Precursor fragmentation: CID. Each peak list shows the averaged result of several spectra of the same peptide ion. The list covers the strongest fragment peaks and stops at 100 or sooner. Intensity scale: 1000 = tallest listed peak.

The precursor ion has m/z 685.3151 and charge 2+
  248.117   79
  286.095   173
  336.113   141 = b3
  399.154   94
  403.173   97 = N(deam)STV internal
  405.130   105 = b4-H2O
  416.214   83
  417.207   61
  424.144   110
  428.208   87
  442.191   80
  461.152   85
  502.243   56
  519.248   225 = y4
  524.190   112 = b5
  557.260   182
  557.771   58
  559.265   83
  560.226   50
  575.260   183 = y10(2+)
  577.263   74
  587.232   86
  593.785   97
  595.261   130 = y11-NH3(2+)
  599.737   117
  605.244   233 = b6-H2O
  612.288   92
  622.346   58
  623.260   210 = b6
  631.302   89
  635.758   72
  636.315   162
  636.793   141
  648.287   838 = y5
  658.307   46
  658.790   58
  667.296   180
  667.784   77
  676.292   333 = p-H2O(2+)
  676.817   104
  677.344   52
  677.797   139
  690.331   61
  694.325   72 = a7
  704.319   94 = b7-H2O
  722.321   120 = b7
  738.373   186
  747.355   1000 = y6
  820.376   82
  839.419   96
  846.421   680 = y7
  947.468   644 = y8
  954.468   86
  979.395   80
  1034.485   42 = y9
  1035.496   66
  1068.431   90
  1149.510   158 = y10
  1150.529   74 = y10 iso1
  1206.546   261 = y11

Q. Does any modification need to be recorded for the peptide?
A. Affirmative: deamidation on N3.

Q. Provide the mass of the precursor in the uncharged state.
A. Result 1368.616 Da; calc: (m/z − 1.00728) × 2.

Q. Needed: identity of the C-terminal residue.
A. R = arginine.

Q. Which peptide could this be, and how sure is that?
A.
#1 YGN(deam)STVVENTER [high]

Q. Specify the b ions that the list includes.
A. b3, b5, b6 and b7.

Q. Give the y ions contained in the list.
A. y4, y5, y6, y7, y8, y9, y10 and y11.

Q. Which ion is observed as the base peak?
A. Identity of m/z 747.355: y6 - the last 6 residues (VENTER), charge 1+.